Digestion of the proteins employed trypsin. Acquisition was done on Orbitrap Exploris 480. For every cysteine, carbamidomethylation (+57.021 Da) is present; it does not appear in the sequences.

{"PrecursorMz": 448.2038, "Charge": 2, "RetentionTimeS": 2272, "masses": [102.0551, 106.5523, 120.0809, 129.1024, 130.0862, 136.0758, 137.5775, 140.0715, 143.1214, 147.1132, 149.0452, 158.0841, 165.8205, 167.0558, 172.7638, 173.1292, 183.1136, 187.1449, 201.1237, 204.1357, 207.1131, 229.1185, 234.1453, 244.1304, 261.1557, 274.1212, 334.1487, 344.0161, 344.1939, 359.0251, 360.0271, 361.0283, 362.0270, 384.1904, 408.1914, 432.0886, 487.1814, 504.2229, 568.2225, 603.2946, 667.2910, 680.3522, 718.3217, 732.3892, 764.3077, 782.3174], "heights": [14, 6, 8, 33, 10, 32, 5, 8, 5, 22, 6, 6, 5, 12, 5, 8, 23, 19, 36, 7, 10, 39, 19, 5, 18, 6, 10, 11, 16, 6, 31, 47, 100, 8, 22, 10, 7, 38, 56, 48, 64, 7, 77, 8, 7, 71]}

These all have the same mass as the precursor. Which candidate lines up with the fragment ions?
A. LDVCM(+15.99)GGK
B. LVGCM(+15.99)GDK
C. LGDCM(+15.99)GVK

Choose A, LDVCM(+15.99)GGK.

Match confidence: confident
Assigned peaks:
m/z 147.11: y(1)
m/z 204.14: y(2)
m/z 261.16: y(3)
m/z 408.19: y(4)
m/z 568.22: y(5)
m/z 667.29: y(6)
m/z 334.15: y(6) 2+
m/z 782.32: y(7)
m/z 229.12: b(2)
m/z 129.10: y(1)-H2O
m/z 130.09: y(1)-NH3
m/z 244.13: y(3)-NH3
m/z 344.19: y(4)-CH4SO
m/z 504.22: y(5)-CH4SO
m/z 603.29: y(6)-CH4SO
m/z 718.32: y(7)-CH4SO
m/z 764.31: y(7)-H2O
m/z 201.12: a(2)